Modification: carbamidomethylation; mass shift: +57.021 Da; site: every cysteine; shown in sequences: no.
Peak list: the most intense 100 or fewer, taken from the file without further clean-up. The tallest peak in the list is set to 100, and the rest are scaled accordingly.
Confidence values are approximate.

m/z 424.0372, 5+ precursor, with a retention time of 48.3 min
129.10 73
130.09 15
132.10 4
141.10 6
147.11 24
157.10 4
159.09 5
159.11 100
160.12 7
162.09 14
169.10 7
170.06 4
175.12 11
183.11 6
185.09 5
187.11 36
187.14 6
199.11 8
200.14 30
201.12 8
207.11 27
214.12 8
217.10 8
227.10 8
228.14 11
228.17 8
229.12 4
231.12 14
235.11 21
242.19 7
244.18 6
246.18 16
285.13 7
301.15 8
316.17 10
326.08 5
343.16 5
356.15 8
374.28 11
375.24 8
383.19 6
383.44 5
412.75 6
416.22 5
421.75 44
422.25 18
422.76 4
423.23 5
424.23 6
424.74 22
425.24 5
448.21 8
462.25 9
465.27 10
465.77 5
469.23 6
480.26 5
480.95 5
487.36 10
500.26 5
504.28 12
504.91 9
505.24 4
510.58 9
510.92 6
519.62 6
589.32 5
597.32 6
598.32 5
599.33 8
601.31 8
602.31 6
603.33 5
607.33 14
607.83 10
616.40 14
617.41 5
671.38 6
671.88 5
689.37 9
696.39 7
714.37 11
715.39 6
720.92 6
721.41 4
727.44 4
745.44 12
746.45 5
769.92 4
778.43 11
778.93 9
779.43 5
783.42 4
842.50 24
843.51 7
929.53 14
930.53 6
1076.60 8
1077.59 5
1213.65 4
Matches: {"FSVNLDVKHFSPEELKVK": 0.99}
Modifications: none
Molecular formula: C98H154N24O28
Error: +6.2 ppm
Intensity explained: 51%
Bond coverage: 15 of 17
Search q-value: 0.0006
Protein match: Alpha-crystallin B chain (CRYAB, P02511)
Residues: 75-92
Species: Homo sapiens
Marked peaks: y1 +K (147.11), y2 +V (246.18), y3 +K (374.28), y4 +L (487.36), y4²⁺ (244.18), y5 +E (616.40), y6 +E (745.44), y7 +P (842.50), y7²⁺ (421.75), y8 +S (929.53), y8²⁺ (465.27), y9 +F (1076.60), y10 +H (1213.65), y10²⁺ (607.33), y11²⁺ +K (671.38), y12²⁺ +V (720.92), y12³⁺ (480.95), y13²⁺ +D (778.43), b2 +FS (235.11), b4 +VN (448.21), y1-H2O (129.10), y1-NH3 (130.09), y2-H2O (228.17), y6-H2O (727.44), y7-H2O²⁺ (412.75), y13-NH3²⁺ (769.92), b2-H2O (217.10), b3-H2O (316.17), a2 (207.11), internal-SVN (301.15), internal-NLD (343.16), internal-PEE (356.15), internal-PEEL (469.23), internal-DVKH (480.26), internal-KHFS (500.26), internal-PEELK (597.32), y7²⁺ isotope (422.25), y7²⁺ 2nd isotope (422.76), y8²⁺ isotope (465.77), y10²⁺ isotope (607.83), y5 isotope (617.41), y11²⁺ isotope (671.88), y12²⁺ isotope (721.41), y6 isotope (746.45), y13²⁺ isotope (778.93), y13²⁺ 2nd isotope (779.43), y8 isotope (930.53)

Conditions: The sample was taken from Homo sapiens. The sample: material: lens fiber cells; extract: urea-insoluble fraction; lens region: inner nucleus. Proteolysis: trypsin. Instrument = Q Exactive; fragmentation = HCD.